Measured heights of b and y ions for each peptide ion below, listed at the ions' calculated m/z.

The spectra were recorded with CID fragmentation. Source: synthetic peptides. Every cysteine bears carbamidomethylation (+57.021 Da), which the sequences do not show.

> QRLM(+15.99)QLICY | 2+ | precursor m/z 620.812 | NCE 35
182.081 1 y1
273.147 1 b4++
285.167 2 b2
337.176 1 b5++
342.112 70 y2
393.718 4 b6++
398.251 1 b3
450.260 7 b7++
455.196 10 y3
530.276 67 b8++
545.286 6 b4
556.783 1 y8++
568.280 4 y4
673.345 5 b5
696.339 4 y5
786.429 17 b6
843.374 1 y6
899.513 100 b7
956.458 3 y7
1059.544 2 b8
1112.559 1 y8

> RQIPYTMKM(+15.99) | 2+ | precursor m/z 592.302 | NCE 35
166.053 1 y1
248.156 1 b4++
285.167 5 b2
294.148 15 y2
345.153 1 y5++
380.211 3 b6++
393.680 1 y6++
398.251 50 b3
425.189 10 y3
445.731 1 b7++
450.222 1 y7++
495.304 2 b4
509.779 3 b8++
514.251 1 y8++
526.236 7 y4
658.367 21 b5
689.300 1 y5
759.415 36 b6
786.352 34 y6
890.455 100 b7
899.437 2 y7
1018.550 38 b8
1027.495 1 y8

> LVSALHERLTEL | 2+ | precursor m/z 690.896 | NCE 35
213.160 2 b2
261.145 1 y2
300.192 2 b3
311.190 1 b6++
362.192 2 y3
371.229 4 b4
375.711 1 b7++
449.243 8 y7++
453.761 7 b8++
475.276 2 y4
484.313 5 b5
505.785 5 y8++
510.303 9 b9++
541.304 7 y9++
560.827 25 b10++
584.820 71 y10++
621.372 12 b6
625.349 100 b11++
631.377 16 y5
634.354 28 y11++
750.414 9 b7
760.420 25 y6
897.479 61 y7
906.516 7 b8
1010.563 16 y8
1019.600 11 b9
1081.600 5 y9
1120.647 5 b10
1168.632 20 y10
1249.690 1 b11
1267.700 1 y11

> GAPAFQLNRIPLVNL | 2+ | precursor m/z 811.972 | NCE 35
246.145 2 y2
297.156 1 b4
345.213 3 y3
444.224 2 b5
458.297 1 y4
469.793 1 y8++
478.259 1 b9++
526.335 1 y9++
534.801 2 b10++
555.350 73 y5
572.283 2 b6
583.327 5 b11++
590.364 1 y10++
639.870 14 b12++
663.898 1 y11++
668.434 15 y6
685.367 3 b7
689.404 72 b13++
699.417 2 y12++
746.425 23 b14++
747.943 20 y13++
783.462 5 y14++
799.410 2 b8
824.535 3 y7
938.578 5 y8
955.511 12 b9
1051.662 7 y9
1068.595 100 b10
1165.648 1 b11
1179.721 2 y10
1278.732 7 b12
1326.789 1 y11
1377.800 9 b13
1494.879 1 y13

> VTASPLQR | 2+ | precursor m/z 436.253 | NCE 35
175.119 2 y1
201.123 31 b2
257.161 5 y4++
272.160 2 b3
300.677 1 y5++
303.178 1 y2
336.195 6 y6++
359.193 14 b4
386.719 10 y7++
416.262 1 y3
456.245 1 b5
513.314 35 y4
569.329 1 b6
600.346 30 y5
671.383 100 y6
697.388 2 b7
772.431 8 y7

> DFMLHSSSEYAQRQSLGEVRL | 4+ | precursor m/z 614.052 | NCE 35
194.139 1 y3++
263.103 7 b2
287.171 5 y5++
288.203 2 y2
322.647 1 b5++
343.713 4 y6++
353.209 1 y9+++
366.163 1 b6++
387.229 13 y7++
387.271 13 y3
394.143 2 b3
395.895 2 y10+++
409.679 1 b7++
419.574 4 y11+++
451.259 1 y8++
453.195 2 b8++
507.227 2 b4
516.314 9 y4
517.716 14 b9++
518.233 11 b13+++
529.309 11 y9++
545.953 5 y14+++
560.919 7 b14+++
573.336 88 y5
589.930 32 b15+++
593.339 25 y10++
599.248 14 b10++
627.625 25 b16+++
628.857 28 y11++
634.766 10 b11++
644.286 3 b5
646.632 12 b17+++
649.661 7 y17+++
686.420 8 y6
687.355 11 y18+++
689.646 6 b18+++
698.796 6 b12++
710.389 22 y12++
722.669 4 b19+++
731.318 100 b6
773.452 8 y7
774.703 23 b20+++
774.910 23 y13++
776.846 5 b13++
780.058 3 y20+++
818.350 7 b7
818.426 7 y14++
840.875 12 b14++
861.942 1 y15++
884.391 38 b15++
901.510 2 y8
905.382 4 b8
905.458 4 y16++
940.933 15 b16++
969.444 4 b17++
1030.530 1 y18++
1034.425 9 b9
1057.611 1 y9
1083.500 1 b19++
1161.550 1 b20++
1169.584 1 y20++
1185.670 1 y10
1197.488 2 b10
1256.707 1 y11
1268.525 1 b11

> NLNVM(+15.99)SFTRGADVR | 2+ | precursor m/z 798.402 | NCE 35
228.134 1 b2
274.187 78 y2
342.177 1 b3
389.214 1 y3
441.246 1 b4
460.251 1 y4
461.249 1 y8++
517.273 3 y5
540.269 1 b9++
568.779 1 b10++
578.282 1 y10++
588.281 1 b5
604.298 1 b11++
661.812 1 b12++
673.374 1 y6
675.313 1 b6
684.838 3 y12++
711.346 1 b13++
741.380 4 y13++
774.422 2 y7
822.381 1 b7
921.490 1 y8
923.429 1 b8
1008.522 1 y9
1079.530 2 b9
1136.552 1 b10
1155.557 1 y10
1207.589 2 b11
1254.626 1 y11
1322.616 100 b12
1368.669 1 y12
1421.684 3 b13

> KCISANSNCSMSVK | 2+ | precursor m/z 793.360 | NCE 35
246.181 6 y2
289.133 4 b2
333.213 10 y3
381.184 3 b7++
402.217 4 b3
413.183 1 y7++
438.206 1 b8++
464.254 6 y4
489.249 3 b4
513.721 1 y9++
518.221 3 b9++
551.286 13 y5
560.286 6 b5
627.257 5 b11++
649.297 3 y12++
670.773 9 b12++
674.329 8 b6
711.316 13 y6
720.307 10 b13++
729.313 100 y13++
761.361 68 b7
825.359 9 y7
875.404 7 b8
912.391 22 y8
1026.434 33 y9
1035.435 3 b9
1097.471 19 y10
1122.467 2 b10
1184.503 50 y11
1253.507 6 b11
1297.588 29 y12
1340.539 9 b12
1439.608 9 b13
1457.618 18 y13

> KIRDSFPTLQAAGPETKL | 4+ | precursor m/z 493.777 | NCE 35
200.787 1 b5+++
242.186 1 b2
257.161 1 b4++
260.197 2 y2
282.161 1 b7+++
294.174 49 y5++
315.843 1 b8+++
322.684 34 y6++
353.538 1 b9+++
358.203 11 y7++
361.245 4 y3
374.211 1 b6++
393.721 9 y8++
396.224 27 b10+++
398.287 1 b3
419.903 65 b11+++
422.737 1 b7++
443.582 99 b12+++
457.751 6 y9++
462.589 88 b13+++
473.261 10 b8++
513.314 2 b4
514.293 1 y10++
529.803 26 b9++
537.954 8 b15+++
564.817 1 y11++
571.637 7 b16+++
577.641 1 y16+++
587.340 46 y5
593.833 31 b10++
629.351 100 b11++
644.361 62 y6
664.870 48 b12++
686.877 1 y13++
693.380 57 b13++
715.398 12 y7
730.393 1 y14++
747.415 1 b6
786.436 12 y8
806.428 5 b15++
856.952 4 b16++
914.494 1 y9
945.515 1 b8
1058.599 1 b9

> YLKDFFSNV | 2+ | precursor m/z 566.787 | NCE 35
232.129 13 y2
277.155 34 b2
319.161 17 y3
334.176 1 b5++
405.250 8 b3
407.710 2 b6++
428.714 1 y7++
451.226 3 b7++
466.230 20 y4
485.256 3 y8++
520.277 8 b4
613.298 5 y5
667.345 26 b5
728.325 12 y6
814.413 47 b6
856.420 100 y7
901.445 29 b7
969.504 7 y8
1015.488 15 b8

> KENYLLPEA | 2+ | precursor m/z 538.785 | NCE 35
219.098 1 y2
258.145 1 b2
268.129 1 b4++
316.150 68 y3
372.188 1 b3
381.213 1 b6++
429.234 19 y4
494.261 9 b8++
542.318 1 y5
648.335 20 b5
705.382 1 y6
761.419 100 b6
819.425 1 y7
858.472 2 b7
948.467 1 y8
987.515 2 b8

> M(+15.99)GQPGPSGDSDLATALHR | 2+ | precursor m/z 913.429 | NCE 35
312.178 2 y2
333.123 5 b3
425.262 4 y3
430.175 1 b4
487.197 1 b5
492.267 1 y9++
496.299 3 y4
578.291 1 y11++
584.250 1 b6
597.347 6 y5
668.384 6 y6
670.334 3 y13++
671.282 2 b7
698.844 2 y14++
728.303 1 b8
747.371 100 y15++
781.468 11 y7
811.400 2 y16++
826.373 1 b17++
839.911 1 y17++
843.330 4 b9
896.495 4 y8
930.362 1 b10
983.527 13 y9
1045.389 4 b11
1098.554 2 y10
1155.575 6 y11
1158.473 2 b12
1229.510 5 b13
1242.607 1 y12
1330.558 1 b14
1339.660 8 y13
1396.682 3 y14
1401.595 1 b15
1493.734 29 y15
1514.679 2 b16
1651.738 3 b17

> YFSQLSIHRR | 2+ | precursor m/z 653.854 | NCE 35
311.139 48 b2
331.220 6 y2
334.701 5 y5++
391.243 10 y6++
398.171 19 b3
455.272 11 y7++
468.279 26 y3
498.789 47 y8++
526.230 12 b4
566.799 13 b9++
572.323 22 y9++
581.363 12 y4
639.314 32 b5
668.395 15 y5
726.346 4 b6
781.479 11 y6
839.430 9 b7
909.538 2 y7
976.489 20 b8
996.570 10 y8
1132.590 100 b9
1143.638 1 y9